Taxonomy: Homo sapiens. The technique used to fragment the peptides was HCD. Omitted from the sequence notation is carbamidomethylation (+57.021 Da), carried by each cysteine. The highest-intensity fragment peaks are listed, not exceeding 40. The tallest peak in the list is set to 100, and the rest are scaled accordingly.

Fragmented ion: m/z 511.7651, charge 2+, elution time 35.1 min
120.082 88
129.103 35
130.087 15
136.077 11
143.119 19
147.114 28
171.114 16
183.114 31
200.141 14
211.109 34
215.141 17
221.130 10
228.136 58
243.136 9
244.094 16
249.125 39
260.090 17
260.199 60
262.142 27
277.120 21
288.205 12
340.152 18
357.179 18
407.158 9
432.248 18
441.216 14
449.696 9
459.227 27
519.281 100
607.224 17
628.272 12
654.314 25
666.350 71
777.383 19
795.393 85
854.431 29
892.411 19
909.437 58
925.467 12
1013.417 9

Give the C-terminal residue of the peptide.
K, that is, lysine.

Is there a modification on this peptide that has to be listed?
No modification to report.

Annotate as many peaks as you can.
y1 +K = 147.11, y2 +L = 260.20, y4 +GD = 432.25, y5 +S = 519.28, y6 +F = 666.35, y7 +E = 795.39, y8 +N = 909.44, b2 +LN = 228.14, b3 +E = 357.18, y1-H2O = 129.10, y1-NH3 = 130.09, y7-H2O = 777.38, y8-NH3 = 892.41, b2-NH3 = 211.11, b3-NH3 = 340.15, a2 = 200.14, internal-NE = 244.09, internal-EF-CO = 249.13, internal-SGD = 260.09, internal-EF = 277.12, internal-FSGD = 407.16, immonium F = 120.08

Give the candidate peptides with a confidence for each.
LNEFSGDLK (firm)

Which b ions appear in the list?
b2 and b3.

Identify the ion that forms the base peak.
Peak m/z 519.281 -> y5: the last 5 residues (SGDLK), charge 1+.

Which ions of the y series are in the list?
y1, y2, y4, y5, y6, y7 and y8.

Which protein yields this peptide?
Transferrin receptor protein 2 (TFR2, Q9UP52), residues 657 to 665.